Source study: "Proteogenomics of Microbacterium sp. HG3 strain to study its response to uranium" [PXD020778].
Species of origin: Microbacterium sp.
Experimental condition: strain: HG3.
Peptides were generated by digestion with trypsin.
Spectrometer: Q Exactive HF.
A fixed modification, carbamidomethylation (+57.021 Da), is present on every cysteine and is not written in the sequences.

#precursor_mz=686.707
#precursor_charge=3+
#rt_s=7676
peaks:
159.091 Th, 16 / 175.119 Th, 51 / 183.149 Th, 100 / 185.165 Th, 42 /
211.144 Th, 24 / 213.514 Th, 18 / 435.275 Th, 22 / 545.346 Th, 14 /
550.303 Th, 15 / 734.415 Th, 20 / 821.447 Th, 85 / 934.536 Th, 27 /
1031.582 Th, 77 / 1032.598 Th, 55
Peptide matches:
1. IVNNLDWTAPLSAIDFLR	probable
Mods: none
Molecular formula: C95H148N24O27
Bonds covered: 7 of 17
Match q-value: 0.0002
Precursor neutral mass: 2057.099 Da
Peaks accounted for:
  175.119 y1+
  435.275 y3+
  550.303 y4+
  734.415 y6+
  821.447 y7+
  934.536 y8+
  1031.582 y9+
  185.165 a2+
  183.149 internal PL-CO
  211.144 internal PL
  159.091 imm W